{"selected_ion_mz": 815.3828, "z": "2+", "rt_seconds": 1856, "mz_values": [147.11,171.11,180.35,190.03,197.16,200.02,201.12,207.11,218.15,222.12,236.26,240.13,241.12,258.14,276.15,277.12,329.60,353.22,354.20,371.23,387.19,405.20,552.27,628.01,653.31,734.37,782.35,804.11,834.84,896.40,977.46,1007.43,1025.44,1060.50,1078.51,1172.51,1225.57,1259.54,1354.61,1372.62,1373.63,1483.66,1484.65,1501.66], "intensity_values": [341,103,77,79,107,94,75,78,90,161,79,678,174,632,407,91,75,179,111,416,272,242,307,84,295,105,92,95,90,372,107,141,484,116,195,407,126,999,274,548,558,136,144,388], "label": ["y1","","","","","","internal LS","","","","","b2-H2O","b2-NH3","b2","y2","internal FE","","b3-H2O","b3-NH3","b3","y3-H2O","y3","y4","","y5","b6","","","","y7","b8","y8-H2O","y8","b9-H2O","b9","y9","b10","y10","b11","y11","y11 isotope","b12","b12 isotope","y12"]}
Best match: KELSFENETFEEK (very strong)
Modified residues: none; Intensity explained: 88%; Cleavages seen: 11 of 12; Protein's organism: Flavobacterium johnsoniae

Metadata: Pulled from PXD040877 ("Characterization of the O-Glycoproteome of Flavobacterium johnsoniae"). organism=Flavobacterium johnsoniae UW101. Cells fractionated into membrane, soluble and culture fluid; SDS-PAGE, 12 gel bands excised, in-gel trypsin digestion; label-free LC-MS/MS on Orbitrap Fusion Lumos. Conditions of this sample: strain: UW101; extract: SDS-PAGE gel bands, trypsin digest. Proteins were digested with trypsin. Instrument for these spectra: Orbitrap Fusion Lumos.